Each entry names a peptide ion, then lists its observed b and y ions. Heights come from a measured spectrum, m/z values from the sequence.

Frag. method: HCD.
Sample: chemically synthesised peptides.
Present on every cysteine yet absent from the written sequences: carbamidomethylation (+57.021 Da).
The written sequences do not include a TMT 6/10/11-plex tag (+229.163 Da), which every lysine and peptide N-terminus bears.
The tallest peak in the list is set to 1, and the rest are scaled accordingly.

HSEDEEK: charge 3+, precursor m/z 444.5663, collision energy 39
184.118 [0.24] [b1^2+]
227.634 [0.20] [b2^2+]
292.156 [0.17] [b3^2+]
349.669 [0.62] [b4^2+]
367.229 [0.73] [b1]
376.276 [1.00] [y1]
454.261 [0.25] [b2]
505.318 [0.55] [y2]
583.304 [0.16] [b3]
634.361 [0.21] [y3]
698.331 [0.25] [b4]
749.388 [0.22] [y4]
827.373 [0.11] [b5]

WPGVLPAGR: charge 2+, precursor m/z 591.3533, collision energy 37
175.119 [0.11] [y1]
232.140 [0.01] [y2]
383.732 [0.02] [y8^2+]
400.230 [0.11] [y4]
416.250 [0.45] [b1]
513.314 [0.05] [y5]
570.324 [0.05] [b3]
612.383 [0.02] [y6]
669.404 [0.22] [y7]
766.457 [1.00] [y8]
782.476 [0.15] [b5]
950.566 [0.01] [b7]
1007.588 [0.03] [b8]

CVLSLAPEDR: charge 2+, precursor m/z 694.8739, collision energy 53
175.119 [0.96] [y1]
290.146 [0.28] [y2]
390.201 [1.00] [b1]
419.188 [0.01] [y3]
489.269 [0.43] [b2]
516.241 [0.08] [y4]
587.278 [0.03] [y5]
602.353 [0.23] [b3]
689.385 [0.15] [b4]
787.394 [0.01] [y7]
802.469 [0.01] [b5]

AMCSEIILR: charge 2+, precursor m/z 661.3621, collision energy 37
175.119 [0.78] [y1]
288.203 [0.10] [y2]
301.207 [0.34] [b1]
401.287 [0.05] [y3]
432.248 [0.12] [b2]
514.371 [0.23] [y4]
592.278 [0.15] [b3]
643.414 [0.06] [y5]
679.310 [0.14] [b4]
730.446 [0.09] [y6]
808.353 [1.00] [b5]
890.476 [0.15] [y7]
921.437 [0.60] [b6]
1021.517 [0.25] [y8]
1034.521 [0.23] [b7]
1147.605 [0.12] [b8]

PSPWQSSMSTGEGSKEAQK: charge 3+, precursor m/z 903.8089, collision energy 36
376.276 [0.65] [y1]
414.255 [1.00] [b2]
504.334 [0.19] [y2]
575.371 [0.50] [y3]
603.366 [0.54] [y7^2+]
696.398 [0.19] [y9^2+]
697.387 [0.35] [b4]
704.414 [0.31] [y4]
746.922 [0.23] [y10^2+]
790.438 [0.23] [y11^2+]
825.446 [0.35] [b5]
912.478 [0.19] [b6]
942.990 [0.50] [y14^2+]
999.510 [0.31] [b7]
1003.506 [0.19] [b15^2+]
1007.020 [0.27] [y15^2+]
1068.028 [0.27] [b16^2+]
1103.546 [0.27] [b17^2+]
1130.550 [0.23] [b8]
1148.586 [0.58] [y17^2+]
1205.725 [0.35] [y7]
1391.789 [0.19] [y9]
1504.694 [0.19] [b12]
1579.869 [0.23] [y11]

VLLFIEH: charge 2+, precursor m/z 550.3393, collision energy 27
156.077 [1.00] [y1]
285.119 [0.27] [y2]
329.239 [0.05] [b1]
398.203 [0.05] [y3]
442.323 [0.06] [b2]
545.272 [0.02] [y4]
555.407 [0.18] [b3]
702.475 [0.29] [b4]
771.440 [0.01] [y6]
815.559 [0.22] [b5]
944.602 [0.39] [b6]

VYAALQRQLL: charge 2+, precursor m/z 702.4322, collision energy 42
132.102 [0.07] [y1]
245.186 [0.04] [y2]
329.239 [0.68] [b1]
373.245 [0.02] [y3]
492.302 [0.30] [b2]
516.314 [0.23] [b7^2+]
529.346 [0.09] [y4]
563.339 [0.50] [b3]
580.343 [0.09] [b8^2+]
634.376 [1.00] [b4]
636.885 [0.02] [b9^2+]
657.404 [0.07] [y5]
747.460 [0.46] [b5]
770.488 [0.06] [y6]
841.525 [0.10] [y7]
875.519 [0.17] [b6]
912.562 [0.15] [y8]
1031.620 [0.02] [b7]
1075.626 [0.33] [y9]

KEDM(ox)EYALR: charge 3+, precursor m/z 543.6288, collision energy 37
175.119 [0.07] [y1]
294.218 [0.01] [b1^2+]
358.739 [0.02] [b2^2+]
416.252 [0.14] [b3^2+]
522.303 [1.00] [y4]
554.291 [0.02] [b5^2+]
635.823 [0.02] [b6^2+]
651.346 [0.01] [y5]
671.342 [0.03] [b7^2+]
727.884 [0.01] [b8^2+]